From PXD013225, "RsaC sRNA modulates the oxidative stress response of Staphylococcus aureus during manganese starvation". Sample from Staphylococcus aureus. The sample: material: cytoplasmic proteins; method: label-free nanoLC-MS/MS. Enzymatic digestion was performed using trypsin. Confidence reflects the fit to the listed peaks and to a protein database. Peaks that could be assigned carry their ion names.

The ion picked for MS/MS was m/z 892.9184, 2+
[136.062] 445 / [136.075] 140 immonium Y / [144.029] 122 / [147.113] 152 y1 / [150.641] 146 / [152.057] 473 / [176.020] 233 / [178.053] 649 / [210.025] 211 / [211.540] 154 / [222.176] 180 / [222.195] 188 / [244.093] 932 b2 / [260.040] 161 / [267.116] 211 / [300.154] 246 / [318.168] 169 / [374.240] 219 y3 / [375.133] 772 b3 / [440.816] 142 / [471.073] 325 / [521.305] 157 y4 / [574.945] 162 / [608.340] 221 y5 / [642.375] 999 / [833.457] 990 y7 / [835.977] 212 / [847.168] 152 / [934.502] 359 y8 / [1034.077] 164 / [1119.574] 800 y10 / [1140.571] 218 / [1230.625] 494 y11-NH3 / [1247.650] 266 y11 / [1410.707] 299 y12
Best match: NEMYQGQTPQSFNIK - firm, 99%
Chemical formula: C77H117N21O26S
Calculated mass: 1783.8199 Da
Explained intensity: 49%
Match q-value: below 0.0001
Species: Staphylococcus aureus
Order taken from the database: N1-E2, G6-Q7, P9-Q10, N13-I14